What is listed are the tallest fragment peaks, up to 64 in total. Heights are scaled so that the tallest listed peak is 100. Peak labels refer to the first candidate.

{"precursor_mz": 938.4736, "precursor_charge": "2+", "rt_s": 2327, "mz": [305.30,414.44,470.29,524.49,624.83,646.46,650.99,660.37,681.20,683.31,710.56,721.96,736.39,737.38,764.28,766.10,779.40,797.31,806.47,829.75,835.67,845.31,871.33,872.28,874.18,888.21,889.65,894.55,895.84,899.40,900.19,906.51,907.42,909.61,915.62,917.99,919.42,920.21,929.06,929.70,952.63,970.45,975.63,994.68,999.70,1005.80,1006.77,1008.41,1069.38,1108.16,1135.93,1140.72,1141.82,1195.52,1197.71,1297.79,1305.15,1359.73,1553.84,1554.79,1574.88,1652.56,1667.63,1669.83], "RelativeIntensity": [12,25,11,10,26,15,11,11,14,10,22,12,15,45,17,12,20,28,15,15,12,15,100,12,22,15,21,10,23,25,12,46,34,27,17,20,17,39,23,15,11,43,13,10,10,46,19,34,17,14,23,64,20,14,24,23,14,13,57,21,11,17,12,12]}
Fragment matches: 871.33: y8; 970.45: y9; 1140.72: y11; 1553.84: y15; 1667.63: y16; 736.39: b7; 906.51: b9; 1005.80: b10; 952.63: y9-H2O; 305.30: b3-H2O; 779.40: a8; 929.70: parent-H2O++; 872.28: y8 isotope; 1006.77: b10 isotope; 1141.82: y11 isotope; 1554.79: y15 isotope
Putative peptide: HANPC(cam)GVAVVPENEGGIR
Match probability: 0.90
Modified residues: carbamidomethylation on C5
Calculated monoisotopic mass: 1874.9057 Da
Precursor mass error: +14.3 ppm
Backbone bonds with an ion: 5 of 17

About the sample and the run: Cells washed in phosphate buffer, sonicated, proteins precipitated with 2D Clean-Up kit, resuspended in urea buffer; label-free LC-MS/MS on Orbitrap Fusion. Recorded for this sample: organism: Azotobacter chroococcum; strain: NCIMB 8003; material: cells. Digest: trypsin. Fragmentation was carried out by CID, with Orbitrap Fusion as the instrument. Expect fragment mass errors of up to 0.5 m/z.